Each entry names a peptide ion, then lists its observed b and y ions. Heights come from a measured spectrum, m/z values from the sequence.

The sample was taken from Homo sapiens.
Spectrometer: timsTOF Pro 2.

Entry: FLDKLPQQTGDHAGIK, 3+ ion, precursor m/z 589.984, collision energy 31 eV
[388.255, 100.0] y4
[421.742, 57.7] b7^2
[576.294, 40.4] y11^2
[617.366, 24.0] b5
[697.363, 24.0] y7
[798.410, 51.0] y8
[810.939, 56.7] y15^2
[842.477, 24.0] b7
[1054.528, 10.6] y10
[1151.580, 45.2] y11
[1264.664, 32.7] y12

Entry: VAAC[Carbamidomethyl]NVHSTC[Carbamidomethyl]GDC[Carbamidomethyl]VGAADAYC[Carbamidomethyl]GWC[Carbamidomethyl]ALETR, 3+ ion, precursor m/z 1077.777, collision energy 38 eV
[405.209, 100.0] y3
[518.293, 31.9] y4
[576.750, 73.4] y9^2
[589.330, 41.5] y5
[693.800, 56.4] y11^2
[716.774, 27.7] b13^2
[749.361, 50.0] y6
[786.832, 36.2] y13^2
[794.819, 81.9] b15^2
[830.337, 24.5] b16^2
[865.856, 10.6] b17^2
[923.369, 50.0] b18^2
[935.440, 63.8] y7
[940.431, 36.2] b9
[958.888, 66.0] b19^2
[992.462, 10.6] y8
[1040.420, 26.6] b20^2
[1066.435, 11.7] y19^2
[1100.461, 42.6] b10
[1120.435, 22.3] b21^2
[1148.946, 11.7] b22^2
[1152.492, 48.9] y9
[1241.985, 10.6] b23^2
[1272.510, 54.2] b12
[1315.556, 58.5] y10
[1322.000, 27.7] b24^2
[1357.519, 26.6] b25^2
[1386.593, 22.3] y11
[1414.061, 58.5] b26^2
[1415.575, 12.8] y25^2
[1478.582, 63.8] b27^2
[1501.620, 21.3] y12
[1529.106, 11.7] b28^2
[1531.609, 10.6] b14

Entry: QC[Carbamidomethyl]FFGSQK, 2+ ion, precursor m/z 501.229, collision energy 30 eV
[362.203, 25.7] y3
[419.225, 83.6] y4
[436.165, 35.0] b3
[566.293, 52.1] y5
[713.362, 100.0] y6
[873.392, 15.7] y7

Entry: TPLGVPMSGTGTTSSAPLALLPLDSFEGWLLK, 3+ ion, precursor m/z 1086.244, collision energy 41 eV
[468.282, 18.3] b5
[745.424, 43.3] y6
[1029.069, 75.0] y19^2
[1237.662, 81.7] y24^2
[1304.688, 48.3] y11
[1445.694, 100.0] b16

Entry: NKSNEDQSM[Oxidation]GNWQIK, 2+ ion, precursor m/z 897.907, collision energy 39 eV
[243.145, 49.1] b2
[260.197, 43.8] y2
[330.177, 45.6] b3
[573.263, 49.1] b5
[574.335, 77.2] y4
[688.290, 42.1] b6
[745.399, 100.0] y6
[816.348, 100.0] b7
[892.435, 40.4] y7
[979.467, 19.3] y8
[1107.525, 17.5] y9
[1222.552, 86.0] y10
[1552.670, 38.6] y13

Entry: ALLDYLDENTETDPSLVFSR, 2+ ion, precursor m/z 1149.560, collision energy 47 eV
[262.151, 54.8] y2
[298.213, 73.8] b3
[409.219, 47.6] y3
[508.288, 64.3] y4
[576.303, 67.9] b5
[621.372, 25.0] y5
[689.387, 56.0] b6
[805.457, 15.5] y7
[920.484, 11.9] y8
[1021.531, 67.9] y9
[1150.574, 100.0] y10
[1251.622, 84.5] y11
[1365.664, 26.2] y12
[1493.664, 86.9] b13

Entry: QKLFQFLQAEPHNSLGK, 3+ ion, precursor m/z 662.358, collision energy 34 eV
[257.161, 34.8] b2
[518.293, 24.7] y5
[597.317, 51.7] y11^2
[655.352, 27.0] y6
[734.391, 55.1] b12^2
[752.405, 22.5] y7
[864.957, 100.0] y15^2
[952.485, 14.6] y9

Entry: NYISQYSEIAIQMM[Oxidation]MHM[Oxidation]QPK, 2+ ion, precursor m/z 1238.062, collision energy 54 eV
[278.114, 72.6] b2
[391.198, 90.2] b3
[606.288, 47.1] b5
[769.352, 100.0] b6
[985.426, 92.1] b8
[1098.510, 56.9] b9
[1169.547, 92.1] b10
[1193.493, 66.7] y9
[1377.615, 21.6] y11
[1619.741, 39.2] y13

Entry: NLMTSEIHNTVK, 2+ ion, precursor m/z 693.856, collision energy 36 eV
[228.134, 55.6] b2
[347.229, 17.3] y3
[359.175, 81.2] b3
[460.222, 8.3] b4
[461.272, 16.5] y4
[547.254, 28.6] b5
[598.331, 16.5] y5
[676.297, 7.5] b6
[711.415, 59.4] y6
[840.457, 50.4] y7
[927.489, 37.6] y8
[1028.537, 69.2] y9
[1141.531, 33.8] b10
[1159.578, 100.0] y10

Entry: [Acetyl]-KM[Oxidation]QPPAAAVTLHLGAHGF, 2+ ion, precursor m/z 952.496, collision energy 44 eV
[360.167, 53.6] y3
[488.225, 80.0] y5
[601.309, 81.6] y6
[952.492, 100.0] b9
[952.500, 56.8] y9
[1303.683, 8.0] b12
[1416.767, 10.4] b13